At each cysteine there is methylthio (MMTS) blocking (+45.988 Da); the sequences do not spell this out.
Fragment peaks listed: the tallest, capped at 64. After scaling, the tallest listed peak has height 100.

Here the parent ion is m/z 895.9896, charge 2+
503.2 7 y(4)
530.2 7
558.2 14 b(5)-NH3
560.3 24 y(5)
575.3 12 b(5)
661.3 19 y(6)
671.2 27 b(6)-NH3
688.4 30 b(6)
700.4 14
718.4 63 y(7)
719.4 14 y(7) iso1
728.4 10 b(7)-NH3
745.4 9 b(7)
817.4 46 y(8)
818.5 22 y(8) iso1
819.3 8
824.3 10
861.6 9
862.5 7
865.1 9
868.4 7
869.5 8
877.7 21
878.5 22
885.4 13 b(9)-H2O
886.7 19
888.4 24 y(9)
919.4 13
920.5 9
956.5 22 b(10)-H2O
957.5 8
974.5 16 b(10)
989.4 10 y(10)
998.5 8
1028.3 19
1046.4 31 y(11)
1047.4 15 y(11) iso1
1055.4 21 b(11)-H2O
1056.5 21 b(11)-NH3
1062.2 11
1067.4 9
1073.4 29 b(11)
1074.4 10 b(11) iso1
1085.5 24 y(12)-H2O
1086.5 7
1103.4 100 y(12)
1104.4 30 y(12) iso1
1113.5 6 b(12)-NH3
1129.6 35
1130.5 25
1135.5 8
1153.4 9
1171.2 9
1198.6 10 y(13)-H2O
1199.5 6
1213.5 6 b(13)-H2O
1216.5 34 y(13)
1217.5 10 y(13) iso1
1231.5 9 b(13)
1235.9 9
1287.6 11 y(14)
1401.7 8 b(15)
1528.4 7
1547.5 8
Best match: LYNLAIGGTAVGTGLNTR 0.99
Mods: none
Chemical formula: C78H131N23O25
Calculated monoisotopic mass: 1789.9686 Da
Error: -2.2 ppm
Matched intensity: 69%
Cleavages seen: 12 of 17
Source protein: fumarate hydratase (BEMITA_LOCUS5487, A0A7S5HFZ5)
Species: Bemisia tabaci
Measured neutral mass: 1789.965 Da
Order not fixed by the main ion series: L1-L4, N16-R18

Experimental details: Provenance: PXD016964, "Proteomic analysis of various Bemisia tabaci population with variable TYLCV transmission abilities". The origin of the sample is Bemisia tabaci. Proteins were subjected to digestion with trypsin. Mass spectrometer used: LTQ Orbitrap Velos. Fragments were measured at unit resolution, so match them within 0.5 m/z.